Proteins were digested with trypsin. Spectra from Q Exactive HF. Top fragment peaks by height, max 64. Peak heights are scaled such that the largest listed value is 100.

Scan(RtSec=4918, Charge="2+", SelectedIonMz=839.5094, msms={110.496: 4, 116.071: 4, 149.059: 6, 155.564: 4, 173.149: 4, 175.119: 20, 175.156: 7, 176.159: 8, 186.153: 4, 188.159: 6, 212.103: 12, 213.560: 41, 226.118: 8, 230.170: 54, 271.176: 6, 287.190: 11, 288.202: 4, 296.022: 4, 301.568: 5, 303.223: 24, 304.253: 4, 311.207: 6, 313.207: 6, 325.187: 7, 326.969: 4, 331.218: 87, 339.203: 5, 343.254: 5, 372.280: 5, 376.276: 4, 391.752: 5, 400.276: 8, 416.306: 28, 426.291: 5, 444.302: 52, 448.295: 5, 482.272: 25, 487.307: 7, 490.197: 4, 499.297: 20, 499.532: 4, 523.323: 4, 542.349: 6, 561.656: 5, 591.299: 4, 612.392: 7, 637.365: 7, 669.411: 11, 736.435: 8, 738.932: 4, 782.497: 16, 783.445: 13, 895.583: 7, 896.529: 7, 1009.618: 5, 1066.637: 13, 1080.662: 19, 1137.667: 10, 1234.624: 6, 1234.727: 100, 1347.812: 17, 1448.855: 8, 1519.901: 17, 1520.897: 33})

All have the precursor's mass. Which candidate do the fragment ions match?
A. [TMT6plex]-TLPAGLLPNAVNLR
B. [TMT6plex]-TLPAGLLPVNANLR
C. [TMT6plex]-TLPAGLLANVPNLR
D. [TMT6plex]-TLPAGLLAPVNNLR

Answer C: [TMT6plex]-TLPAGLLANVPNLR.

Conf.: 99%
Annotated peaks: 175.119 y1; 288.202 y2; 499.297 y4; 783.445 y7; 896.529 y8; 1009.618 y9; 1066.637 y10; 1137.667 y11; 1234.727 y12; 1347.812 y13; 331.218 b1; 444.302 b2; 612.392 b4; 669.411 b5; 782.497 b6; 895.583 b7; 1080.662 b9; 271.176 y2-NH3; 482.272 y4-NH3; 426.291 b2-H2O; 303.223 a1; 416.306 a2; 212.103 int. PN; 226.118 int. PAG; 325.187 int. PNL; 339.203 int. LPAG; 523.323 int. PAGLLA; 230.170 cleaved tag